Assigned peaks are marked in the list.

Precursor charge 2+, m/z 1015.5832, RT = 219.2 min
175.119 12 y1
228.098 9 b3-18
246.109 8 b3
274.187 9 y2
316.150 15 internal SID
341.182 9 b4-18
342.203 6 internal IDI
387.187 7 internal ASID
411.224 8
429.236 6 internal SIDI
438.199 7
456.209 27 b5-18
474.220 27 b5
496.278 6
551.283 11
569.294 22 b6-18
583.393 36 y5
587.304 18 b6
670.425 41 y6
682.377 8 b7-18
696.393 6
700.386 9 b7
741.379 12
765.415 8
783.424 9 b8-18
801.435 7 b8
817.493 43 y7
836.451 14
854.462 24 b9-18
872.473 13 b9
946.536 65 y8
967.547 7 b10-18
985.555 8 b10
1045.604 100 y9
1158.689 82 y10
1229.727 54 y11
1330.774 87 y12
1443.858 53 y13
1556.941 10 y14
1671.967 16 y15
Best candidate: SASIDILTAIVEFSPLVVR - 99%
Chemical formula: C93H156N22O28 | Theoretical neutral mass: 2029.1459 Da | Matched intensity: 92% | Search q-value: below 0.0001 | Neutral mass: 2029.152 Da

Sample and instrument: The sample comes from Drosophila melanogaster. Sample details: strain: S2R+; material: cells; genotype: control knockdown (lacZ dsRNA). Digestion: trypsin. Note that the data were acquired on Q Exactive Plus with HCD fragmentation.